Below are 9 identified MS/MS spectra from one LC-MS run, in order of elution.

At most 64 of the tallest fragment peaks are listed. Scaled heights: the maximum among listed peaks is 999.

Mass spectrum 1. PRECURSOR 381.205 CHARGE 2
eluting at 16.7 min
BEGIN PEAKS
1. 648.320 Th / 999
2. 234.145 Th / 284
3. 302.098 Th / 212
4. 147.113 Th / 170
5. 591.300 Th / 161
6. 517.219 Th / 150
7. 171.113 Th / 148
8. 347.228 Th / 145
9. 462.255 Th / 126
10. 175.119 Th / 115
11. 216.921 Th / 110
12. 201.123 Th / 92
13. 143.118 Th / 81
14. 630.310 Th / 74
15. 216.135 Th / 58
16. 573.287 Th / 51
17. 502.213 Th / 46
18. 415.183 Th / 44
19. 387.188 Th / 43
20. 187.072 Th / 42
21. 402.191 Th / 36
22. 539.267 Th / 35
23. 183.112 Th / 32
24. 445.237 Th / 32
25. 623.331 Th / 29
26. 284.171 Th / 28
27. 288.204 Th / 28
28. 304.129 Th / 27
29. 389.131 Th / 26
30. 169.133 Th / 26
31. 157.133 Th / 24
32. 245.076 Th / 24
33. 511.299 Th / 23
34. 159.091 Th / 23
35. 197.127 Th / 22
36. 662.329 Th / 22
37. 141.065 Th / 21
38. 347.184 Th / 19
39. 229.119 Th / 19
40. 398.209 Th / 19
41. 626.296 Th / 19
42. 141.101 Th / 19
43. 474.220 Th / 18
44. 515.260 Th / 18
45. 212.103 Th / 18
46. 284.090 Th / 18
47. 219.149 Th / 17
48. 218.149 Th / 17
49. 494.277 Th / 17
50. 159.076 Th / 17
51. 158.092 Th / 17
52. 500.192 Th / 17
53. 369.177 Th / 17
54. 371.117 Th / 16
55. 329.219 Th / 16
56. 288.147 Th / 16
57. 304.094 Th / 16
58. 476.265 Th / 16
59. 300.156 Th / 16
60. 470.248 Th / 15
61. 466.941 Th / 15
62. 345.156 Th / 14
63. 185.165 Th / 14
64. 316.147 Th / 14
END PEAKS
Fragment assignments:
y1 147.113
y2 234.145
y3 347.228
y4 462.255
y5 591.300
y6 648.320
b2 171.113
b3 300.156
b4 415.183
y2-H2O 216.135
y3-H2O 329.219
y5-H2O 573.287
y6-H2O 630.310
y6-NH3^2 316.147
a2 143.118
a4 387.188
int(GE-CO) 159.076
int(LS-H2O) 183.112
int(GE) 187.072
int(LS) 201.123
int(DL) 229.119
int(ED) 245.076
int(GED-H2O) 284.090
int(GED) 302.098
Likeliest peptide: LGEDLSK (confidence 0.99)

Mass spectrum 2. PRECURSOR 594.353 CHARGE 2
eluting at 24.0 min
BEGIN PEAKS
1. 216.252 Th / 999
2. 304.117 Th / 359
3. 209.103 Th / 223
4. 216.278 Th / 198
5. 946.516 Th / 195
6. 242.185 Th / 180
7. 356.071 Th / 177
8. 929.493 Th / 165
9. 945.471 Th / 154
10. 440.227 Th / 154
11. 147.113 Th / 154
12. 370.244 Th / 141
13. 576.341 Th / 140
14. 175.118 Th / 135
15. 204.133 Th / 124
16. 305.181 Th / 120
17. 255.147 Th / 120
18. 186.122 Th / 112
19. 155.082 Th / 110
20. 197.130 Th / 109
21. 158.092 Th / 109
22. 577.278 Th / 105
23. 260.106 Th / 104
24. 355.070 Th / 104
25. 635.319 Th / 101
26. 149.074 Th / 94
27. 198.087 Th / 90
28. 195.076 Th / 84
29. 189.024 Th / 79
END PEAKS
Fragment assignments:
y1 147.113
y2 204.133
y3 305.181
y6 576.341
y9 946.516
b2 242.185
b3 370.244
y2-H2O 186.122
y9-NH3 929.493
Likeliest peptide: LKQELGTLTGK (confidence 0.99)

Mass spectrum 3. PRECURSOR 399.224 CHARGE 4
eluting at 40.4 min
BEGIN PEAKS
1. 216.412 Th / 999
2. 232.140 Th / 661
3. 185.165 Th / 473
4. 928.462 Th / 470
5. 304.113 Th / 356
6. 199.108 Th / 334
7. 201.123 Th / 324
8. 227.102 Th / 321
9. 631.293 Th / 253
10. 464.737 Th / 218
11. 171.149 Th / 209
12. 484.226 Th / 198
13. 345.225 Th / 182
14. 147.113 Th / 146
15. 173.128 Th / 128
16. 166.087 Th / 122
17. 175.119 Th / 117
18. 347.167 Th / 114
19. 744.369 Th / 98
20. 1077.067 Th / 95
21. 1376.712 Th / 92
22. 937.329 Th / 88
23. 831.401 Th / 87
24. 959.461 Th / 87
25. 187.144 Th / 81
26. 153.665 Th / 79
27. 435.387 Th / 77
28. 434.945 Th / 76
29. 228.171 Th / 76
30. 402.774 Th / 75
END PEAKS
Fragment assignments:
y1 175.119
y2 232.140
y3 347.167
y4 484.226
y5 631.293
y7 831.401
y8 928.462
y8^2 464.737
a2 185.165
int(SL-CO) 173.128
int(PE-CO) 199.108
int(SL) 201.123
int(PE) 227.102
int(VK) 228.171
Likeliest peptide: IVVKPEPSLFHDGR (confidence 0.99)

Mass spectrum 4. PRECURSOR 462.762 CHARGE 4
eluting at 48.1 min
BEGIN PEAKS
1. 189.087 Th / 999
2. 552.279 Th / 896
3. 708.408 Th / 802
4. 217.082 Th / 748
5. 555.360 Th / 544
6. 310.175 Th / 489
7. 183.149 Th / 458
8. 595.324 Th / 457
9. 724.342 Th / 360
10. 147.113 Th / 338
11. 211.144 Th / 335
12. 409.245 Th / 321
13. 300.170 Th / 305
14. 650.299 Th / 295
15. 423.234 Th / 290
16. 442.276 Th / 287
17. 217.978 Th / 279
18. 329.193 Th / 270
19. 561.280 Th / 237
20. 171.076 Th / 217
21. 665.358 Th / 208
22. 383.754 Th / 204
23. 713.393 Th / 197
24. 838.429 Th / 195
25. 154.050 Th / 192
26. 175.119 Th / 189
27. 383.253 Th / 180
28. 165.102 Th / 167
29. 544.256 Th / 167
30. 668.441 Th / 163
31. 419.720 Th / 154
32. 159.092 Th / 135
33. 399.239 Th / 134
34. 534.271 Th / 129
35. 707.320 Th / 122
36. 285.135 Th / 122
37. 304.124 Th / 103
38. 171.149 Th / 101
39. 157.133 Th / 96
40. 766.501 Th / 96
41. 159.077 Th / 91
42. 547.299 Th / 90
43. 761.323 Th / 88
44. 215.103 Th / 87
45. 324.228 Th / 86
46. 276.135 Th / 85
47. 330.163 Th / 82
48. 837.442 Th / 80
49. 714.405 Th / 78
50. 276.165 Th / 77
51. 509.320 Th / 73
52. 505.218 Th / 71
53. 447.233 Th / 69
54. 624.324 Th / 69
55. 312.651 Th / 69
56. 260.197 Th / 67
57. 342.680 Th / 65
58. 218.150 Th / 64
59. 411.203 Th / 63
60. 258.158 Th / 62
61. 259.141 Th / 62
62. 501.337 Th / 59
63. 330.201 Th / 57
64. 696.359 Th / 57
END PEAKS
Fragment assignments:
y1 175.119
y5 547.299
y6^2 342.680
y8 838.429
y8^2 419.720
b7 713.393
y8-NH3^2 411.203
b5-H2O 509.320
b7-NH3 696.359
Likeliest peptide: RVLGTADVVVPGHGAPFR (confidence 0.90)
Probable second peptide in the scan: SAPLLLPGR, 2+, precursor 462.29. Ions: b2 159.077, y3 329.193, y4 442.276, y5 555.360, y6 668.441

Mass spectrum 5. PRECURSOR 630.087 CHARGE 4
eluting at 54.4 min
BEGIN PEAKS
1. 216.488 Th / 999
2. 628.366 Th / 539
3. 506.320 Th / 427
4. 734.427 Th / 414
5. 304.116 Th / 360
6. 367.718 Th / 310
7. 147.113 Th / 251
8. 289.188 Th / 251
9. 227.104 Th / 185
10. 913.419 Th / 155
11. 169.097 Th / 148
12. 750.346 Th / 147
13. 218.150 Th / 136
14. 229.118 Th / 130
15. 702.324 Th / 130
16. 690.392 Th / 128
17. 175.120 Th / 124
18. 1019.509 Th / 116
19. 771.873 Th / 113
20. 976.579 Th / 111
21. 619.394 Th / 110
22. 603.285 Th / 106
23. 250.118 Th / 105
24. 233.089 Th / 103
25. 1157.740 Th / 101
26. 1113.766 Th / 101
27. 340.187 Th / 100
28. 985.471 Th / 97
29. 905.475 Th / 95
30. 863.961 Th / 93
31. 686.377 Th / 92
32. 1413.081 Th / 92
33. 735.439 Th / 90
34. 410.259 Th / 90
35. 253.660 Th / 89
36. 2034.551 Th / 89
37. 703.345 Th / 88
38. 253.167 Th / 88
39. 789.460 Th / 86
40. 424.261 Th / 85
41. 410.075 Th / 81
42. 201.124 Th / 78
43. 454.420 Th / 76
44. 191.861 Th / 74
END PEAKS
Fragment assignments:
y1 147.113
y2 218.150
y3 289.188
y6 628.366
y8 905.475
y9 1019.509
y14^2 771.873
b4 506.320
b4^2 253.660
b5 619.394
b6 734.427
b6^2 367.718
b7^2 424.261
b15^2 863.961
y2-NH3 201.124
b2-NH3 253.167
b12-H2O^2 690.392
int(PE) 227.104
int(LD) 229.118
int(PEI) 340.187
Likeliest peptide: LRVHLDIQVGEHTNNYPEIAAK (confidence 0.99)

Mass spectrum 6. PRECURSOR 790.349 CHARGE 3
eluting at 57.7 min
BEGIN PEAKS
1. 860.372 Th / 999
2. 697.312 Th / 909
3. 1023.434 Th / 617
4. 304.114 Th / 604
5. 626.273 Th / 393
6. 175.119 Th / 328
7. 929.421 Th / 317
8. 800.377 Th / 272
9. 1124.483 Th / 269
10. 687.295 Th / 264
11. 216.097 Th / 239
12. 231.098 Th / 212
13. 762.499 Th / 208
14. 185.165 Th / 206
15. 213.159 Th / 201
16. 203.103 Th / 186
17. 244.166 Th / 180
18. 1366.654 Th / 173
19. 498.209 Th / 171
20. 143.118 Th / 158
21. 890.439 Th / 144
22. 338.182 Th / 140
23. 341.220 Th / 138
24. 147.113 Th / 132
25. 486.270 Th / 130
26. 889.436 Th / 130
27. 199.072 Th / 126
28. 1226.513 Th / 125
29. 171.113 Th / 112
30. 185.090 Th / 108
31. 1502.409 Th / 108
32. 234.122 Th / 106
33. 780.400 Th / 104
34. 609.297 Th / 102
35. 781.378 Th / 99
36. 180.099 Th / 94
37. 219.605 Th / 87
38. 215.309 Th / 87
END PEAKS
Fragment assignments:
y1 175.119
y2 338.182
y3 498.209
y4 626.273
y5 697.312
y6 860.372
y7 1023.434
y8 1124.483
b5 687.295
b6 800.377
b7 929.421
int(TT-H2O) 185.090
int(TT) 203.103
int(SQ) 216.097
Likeliest peptide: C[+57.0215]LHEFIESQTTYYAQC[+57.0215]YR (confidence 0.99)

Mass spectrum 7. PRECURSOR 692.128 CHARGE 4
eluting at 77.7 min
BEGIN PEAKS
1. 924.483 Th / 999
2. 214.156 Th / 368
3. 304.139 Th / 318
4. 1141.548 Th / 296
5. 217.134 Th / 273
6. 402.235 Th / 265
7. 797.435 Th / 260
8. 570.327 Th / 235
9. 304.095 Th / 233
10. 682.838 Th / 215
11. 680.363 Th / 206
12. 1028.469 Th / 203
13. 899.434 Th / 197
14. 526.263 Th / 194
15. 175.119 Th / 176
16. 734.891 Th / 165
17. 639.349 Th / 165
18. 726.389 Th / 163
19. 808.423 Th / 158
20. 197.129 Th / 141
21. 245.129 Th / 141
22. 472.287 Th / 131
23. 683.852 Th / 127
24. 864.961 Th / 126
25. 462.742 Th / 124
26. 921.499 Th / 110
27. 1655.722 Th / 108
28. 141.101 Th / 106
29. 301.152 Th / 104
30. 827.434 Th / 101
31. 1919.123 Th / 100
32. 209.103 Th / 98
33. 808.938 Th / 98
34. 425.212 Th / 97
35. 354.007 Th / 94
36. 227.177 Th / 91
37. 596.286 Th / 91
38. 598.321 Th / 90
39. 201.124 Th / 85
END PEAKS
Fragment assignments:
y6 680.363
y7 827.434
y8 924.483
y8^2 462.742
b5 598.321
b6 726.389
b7 797.435
b13^2 734.891
b14^2 808.423
b15^2 864.961
b16^2 921.499
Likeliest peptide: LRQEAQALAVNHHFLIPFTSMTLK (confidence 0.90)

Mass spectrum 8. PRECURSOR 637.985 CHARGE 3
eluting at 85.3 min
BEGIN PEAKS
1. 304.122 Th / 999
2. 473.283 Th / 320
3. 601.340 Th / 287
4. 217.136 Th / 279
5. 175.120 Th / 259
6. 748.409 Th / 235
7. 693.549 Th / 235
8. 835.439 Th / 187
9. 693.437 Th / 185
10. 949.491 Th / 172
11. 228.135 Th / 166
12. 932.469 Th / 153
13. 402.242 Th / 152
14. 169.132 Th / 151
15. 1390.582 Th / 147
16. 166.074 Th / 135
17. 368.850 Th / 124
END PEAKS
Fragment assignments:
y1 175.120
y3 402.242
y4 473.283
y5 601.340
y6 748.409
y7 835.439
y8 949.491
y8-NH3 932.469
a2 217.136
int(LN) 228.135
Likeliest peptide: LMNDFSAALNSFQAVQR (confidence 0.90)

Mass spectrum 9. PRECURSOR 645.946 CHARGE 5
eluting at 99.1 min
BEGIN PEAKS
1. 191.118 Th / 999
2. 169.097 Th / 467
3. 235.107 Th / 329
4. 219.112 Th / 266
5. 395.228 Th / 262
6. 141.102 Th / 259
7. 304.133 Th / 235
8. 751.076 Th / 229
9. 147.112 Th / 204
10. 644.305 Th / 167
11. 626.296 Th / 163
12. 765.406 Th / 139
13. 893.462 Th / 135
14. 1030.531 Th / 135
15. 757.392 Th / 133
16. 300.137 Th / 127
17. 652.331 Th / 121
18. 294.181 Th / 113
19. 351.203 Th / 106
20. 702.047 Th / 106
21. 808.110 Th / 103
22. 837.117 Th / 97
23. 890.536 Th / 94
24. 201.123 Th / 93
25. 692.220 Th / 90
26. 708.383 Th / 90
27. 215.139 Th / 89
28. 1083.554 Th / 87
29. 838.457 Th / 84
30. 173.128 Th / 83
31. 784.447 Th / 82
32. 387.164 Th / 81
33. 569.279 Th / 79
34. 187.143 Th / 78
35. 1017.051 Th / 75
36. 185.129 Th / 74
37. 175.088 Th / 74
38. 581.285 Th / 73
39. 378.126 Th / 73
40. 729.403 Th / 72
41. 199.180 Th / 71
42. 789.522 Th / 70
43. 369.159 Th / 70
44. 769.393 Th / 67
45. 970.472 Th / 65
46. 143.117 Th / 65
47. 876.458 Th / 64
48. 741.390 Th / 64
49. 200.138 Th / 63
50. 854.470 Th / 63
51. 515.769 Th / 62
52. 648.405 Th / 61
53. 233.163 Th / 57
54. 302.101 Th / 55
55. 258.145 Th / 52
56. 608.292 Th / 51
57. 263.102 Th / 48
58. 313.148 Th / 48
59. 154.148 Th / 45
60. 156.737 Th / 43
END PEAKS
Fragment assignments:
y1 147.112
y2 294.181
y3 395.228
y5 581.285
y6 652.331
y7 765.406
y8 893.462
y9 1030.531
y9^2 515.769
y18^2 1017.051
y19^3 702.047
y20^3 751.076
b2 219.112
y8-NH3 876.458
a2 191.118
int(LSG) 258.145
int(PAM) 300.137
Likeliest peptide: AFPAMSLSGLFANAVLRAQHLHQLAADTFK (confidence 0.90)

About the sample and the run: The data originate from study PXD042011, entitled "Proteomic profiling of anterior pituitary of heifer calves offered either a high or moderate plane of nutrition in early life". Sample species: Bos taurus. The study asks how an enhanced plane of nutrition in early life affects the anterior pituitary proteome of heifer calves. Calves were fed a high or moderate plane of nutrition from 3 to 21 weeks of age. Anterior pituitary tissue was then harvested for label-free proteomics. Digestion enzyme: trypsin. Spectra were acquired by HCD fragmentation; the instrument was Q Exactive HF.